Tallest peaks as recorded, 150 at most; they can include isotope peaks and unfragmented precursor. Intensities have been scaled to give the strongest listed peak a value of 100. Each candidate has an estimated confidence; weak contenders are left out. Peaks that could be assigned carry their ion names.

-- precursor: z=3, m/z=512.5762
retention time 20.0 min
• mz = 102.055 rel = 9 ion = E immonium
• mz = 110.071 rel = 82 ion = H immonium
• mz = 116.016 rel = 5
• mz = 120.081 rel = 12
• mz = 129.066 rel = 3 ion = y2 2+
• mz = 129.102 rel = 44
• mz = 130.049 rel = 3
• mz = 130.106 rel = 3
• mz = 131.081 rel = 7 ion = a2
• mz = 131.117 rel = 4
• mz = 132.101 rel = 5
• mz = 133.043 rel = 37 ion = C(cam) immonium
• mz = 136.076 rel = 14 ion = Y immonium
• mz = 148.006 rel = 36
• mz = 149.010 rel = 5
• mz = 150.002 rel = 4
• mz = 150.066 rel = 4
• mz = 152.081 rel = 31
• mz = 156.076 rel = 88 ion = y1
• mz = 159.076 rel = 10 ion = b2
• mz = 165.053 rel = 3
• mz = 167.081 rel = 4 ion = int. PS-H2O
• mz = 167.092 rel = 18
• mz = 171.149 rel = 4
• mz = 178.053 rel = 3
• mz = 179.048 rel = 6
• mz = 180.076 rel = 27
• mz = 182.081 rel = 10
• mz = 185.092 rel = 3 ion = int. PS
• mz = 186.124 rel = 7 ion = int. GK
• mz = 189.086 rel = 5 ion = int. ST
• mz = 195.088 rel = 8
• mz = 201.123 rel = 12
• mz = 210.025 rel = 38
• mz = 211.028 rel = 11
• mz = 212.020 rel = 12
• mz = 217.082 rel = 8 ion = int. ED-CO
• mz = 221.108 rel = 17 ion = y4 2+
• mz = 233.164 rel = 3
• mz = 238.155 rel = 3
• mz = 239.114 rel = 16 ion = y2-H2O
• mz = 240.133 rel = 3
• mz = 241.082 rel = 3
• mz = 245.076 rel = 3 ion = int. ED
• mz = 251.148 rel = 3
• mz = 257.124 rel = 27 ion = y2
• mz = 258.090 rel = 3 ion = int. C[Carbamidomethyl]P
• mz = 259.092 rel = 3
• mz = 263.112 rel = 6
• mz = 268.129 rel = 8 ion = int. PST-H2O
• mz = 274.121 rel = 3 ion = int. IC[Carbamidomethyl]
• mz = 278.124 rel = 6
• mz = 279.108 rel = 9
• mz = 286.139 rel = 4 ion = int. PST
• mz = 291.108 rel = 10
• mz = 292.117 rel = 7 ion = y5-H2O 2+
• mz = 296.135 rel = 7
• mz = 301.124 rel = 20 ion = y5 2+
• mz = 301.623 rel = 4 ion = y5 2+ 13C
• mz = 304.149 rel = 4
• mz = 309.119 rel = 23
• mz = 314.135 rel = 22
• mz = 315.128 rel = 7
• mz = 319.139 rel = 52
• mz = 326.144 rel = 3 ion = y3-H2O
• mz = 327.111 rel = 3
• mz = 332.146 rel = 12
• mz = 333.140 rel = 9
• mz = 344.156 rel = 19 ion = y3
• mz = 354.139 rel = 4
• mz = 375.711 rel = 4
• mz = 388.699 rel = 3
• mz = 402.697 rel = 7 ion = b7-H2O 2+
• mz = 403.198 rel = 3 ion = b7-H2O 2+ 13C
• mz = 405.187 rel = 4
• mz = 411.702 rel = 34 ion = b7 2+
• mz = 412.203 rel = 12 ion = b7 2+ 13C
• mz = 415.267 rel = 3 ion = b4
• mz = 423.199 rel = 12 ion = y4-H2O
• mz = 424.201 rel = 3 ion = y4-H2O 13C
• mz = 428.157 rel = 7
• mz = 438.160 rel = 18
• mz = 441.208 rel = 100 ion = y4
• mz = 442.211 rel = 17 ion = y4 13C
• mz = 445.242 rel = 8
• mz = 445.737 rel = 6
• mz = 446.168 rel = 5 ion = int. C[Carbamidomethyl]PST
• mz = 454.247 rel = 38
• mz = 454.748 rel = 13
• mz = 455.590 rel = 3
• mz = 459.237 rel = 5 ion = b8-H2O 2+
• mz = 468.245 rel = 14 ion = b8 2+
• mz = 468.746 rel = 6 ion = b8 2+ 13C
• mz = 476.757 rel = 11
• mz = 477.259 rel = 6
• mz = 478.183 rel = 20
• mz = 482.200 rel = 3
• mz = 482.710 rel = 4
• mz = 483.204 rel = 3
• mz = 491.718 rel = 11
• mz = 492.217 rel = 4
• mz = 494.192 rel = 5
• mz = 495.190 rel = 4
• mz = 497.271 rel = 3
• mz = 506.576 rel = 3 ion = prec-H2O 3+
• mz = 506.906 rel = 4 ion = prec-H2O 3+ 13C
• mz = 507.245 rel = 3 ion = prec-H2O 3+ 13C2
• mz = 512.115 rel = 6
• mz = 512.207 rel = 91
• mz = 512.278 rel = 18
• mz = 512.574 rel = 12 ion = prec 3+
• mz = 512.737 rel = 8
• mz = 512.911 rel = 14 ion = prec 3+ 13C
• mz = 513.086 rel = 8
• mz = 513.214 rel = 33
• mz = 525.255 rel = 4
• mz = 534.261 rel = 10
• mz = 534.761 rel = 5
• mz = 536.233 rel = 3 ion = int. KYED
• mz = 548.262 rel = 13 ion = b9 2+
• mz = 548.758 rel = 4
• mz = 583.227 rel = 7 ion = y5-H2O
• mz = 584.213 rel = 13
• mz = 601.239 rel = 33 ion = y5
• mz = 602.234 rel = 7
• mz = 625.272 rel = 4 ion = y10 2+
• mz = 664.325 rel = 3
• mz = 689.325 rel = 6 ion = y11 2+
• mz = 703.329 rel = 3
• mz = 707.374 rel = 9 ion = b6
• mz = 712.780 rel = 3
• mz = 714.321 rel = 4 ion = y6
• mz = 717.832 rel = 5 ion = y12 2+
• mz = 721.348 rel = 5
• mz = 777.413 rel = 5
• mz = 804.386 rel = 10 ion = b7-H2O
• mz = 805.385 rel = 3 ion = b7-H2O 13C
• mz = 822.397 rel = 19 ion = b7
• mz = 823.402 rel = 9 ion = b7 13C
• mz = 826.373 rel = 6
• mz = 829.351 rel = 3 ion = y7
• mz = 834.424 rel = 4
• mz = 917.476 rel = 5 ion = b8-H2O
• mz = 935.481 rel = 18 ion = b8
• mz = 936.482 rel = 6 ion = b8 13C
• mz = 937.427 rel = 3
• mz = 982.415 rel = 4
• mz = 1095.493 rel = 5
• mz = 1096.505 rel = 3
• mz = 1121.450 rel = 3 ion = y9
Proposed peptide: TGKKYEDIC[Carbamidomethyl]PSTH
Assignment confidence: 0.99
Calculated mass: 1534.7086 Da
Bonds covered: 11 of 12
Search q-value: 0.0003
Termini: one end was not made by the enzyme

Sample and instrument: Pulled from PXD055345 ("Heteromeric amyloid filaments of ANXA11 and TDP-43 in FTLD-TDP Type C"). The sample analysed here came from Homo sapiens. Sample conditions: material: prefrontal cortex, sarkosyl-insoluble filament extract; clinical group: FTLD-TDP type C; extract: sarkosyl-insoluble, chymotrypsin digest; fraction: 1. Proteolysis was carried out with chymotrypsin. The spectra come from Q Exactive Plus, and fragmentation was by HCD.